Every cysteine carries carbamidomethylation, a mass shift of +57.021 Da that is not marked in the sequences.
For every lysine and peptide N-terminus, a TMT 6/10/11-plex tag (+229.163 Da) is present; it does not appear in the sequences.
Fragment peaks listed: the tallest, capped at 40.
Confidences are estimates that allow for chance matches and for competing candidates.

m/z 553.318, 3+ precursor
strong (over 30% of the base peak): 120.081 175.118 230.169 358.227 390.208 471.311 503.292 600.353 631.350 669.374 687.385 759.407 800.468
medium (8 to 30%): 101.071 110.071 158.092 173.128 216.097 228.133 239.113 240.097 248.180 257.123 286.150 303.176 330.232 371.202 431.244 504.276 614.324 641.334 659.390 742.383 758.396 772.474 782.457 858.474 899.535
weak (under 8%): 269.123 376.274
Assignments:
y1 175.118
y2 303.176
y3 390.208
y4 503.292
y5 631.350
y6 759.407
y7 858.474
b1 358.227
b2 471.311
b3 600.353
b4 687.385
b5 800.468
b6 899.535
y1-NH3 158.092
y2-NH3 286.150
y5-NH3 614.324
y6-NH3 742.383
y6-H2O^2 371.202
b4-H2O 669.374
b5-H2O 782.457
a1 330.232
a4 659.390
a5 772.474
internal-SQ 216.097
internal-VQ 228.133
internal-QQ 257.123
immonium Q 101.071
tag ion 230.169
First choice: QLESLVQQLSQR
Estimated probability: 99%
Molecular formula: C68[13C]4H125N20[15N]O23
Calculated mass: 1656.9362 Da
Matched intensity: 81%
Cleavages seen: 11 of 11
From protein: HAUS augmin-like complex subunit 3 (Haus3, Q8QZX2)

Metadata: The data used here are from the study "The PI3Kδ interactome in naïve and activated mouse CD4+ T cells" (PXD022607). Derived from Mus musculus. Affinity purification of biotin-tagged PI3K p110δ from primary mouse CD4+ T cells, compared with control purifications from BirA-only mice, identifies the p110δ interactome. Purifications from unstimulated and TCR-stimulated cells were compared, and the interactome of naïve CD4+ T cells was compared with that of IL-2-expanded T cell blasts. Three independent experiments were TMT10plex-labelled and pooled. Conditions of this sample: material: CD4+ T cell blasts; extract: streptavidin affinity purification; mixed: p110δ-AviTag vs control pull-down, unstimulated vs TCR-stimulated. For digestion, trypsin was used. Peptides were fragmented with HCD and the spectra were recorded on Q Exactive Plus.